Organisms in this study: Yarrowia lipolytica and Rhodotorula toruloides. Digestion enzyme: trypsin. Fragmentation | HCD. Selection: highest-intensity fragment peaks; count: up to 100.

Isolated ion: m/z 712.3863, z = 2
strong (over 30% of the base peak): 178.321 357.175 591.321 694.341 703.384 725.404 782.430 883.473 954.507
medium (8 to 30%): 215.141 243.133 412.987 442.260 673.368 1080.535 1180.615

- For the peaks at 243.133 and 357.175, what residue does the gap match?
  The residue matching the gap of 114.042 is asparagine (N), residue mass 114.043.

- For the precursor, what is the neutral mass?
  Computed: 1422.758 Da. Method: (m/z − 1.00728) × 2.

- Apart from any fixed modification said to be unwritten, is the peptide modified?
  No reportable modification.

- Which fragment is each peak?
  725.404 is y6 | 782.430 is y7 +G | 883.473 is y8 +T | 954.507 is y9 +A | 591.321 is y11²⁺ +NI | 243.133 is b2 +IE | 357.175 is b3 +N | 1180.615 is b11 | 215.141 is a2 | 703.384 is p-H2O²⁺

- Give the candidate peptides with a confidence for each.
  IENIATGPNNRPK 99%

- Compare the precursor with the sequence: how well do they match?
  By calculation the m/z is 712.3862, which means an error of +0.1 ppm.

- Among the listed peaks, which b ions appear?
  b2, b3 and b11.

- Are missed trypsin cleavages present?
  Zero.

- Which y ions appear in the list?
  y6, y7, y8, y9 and y11.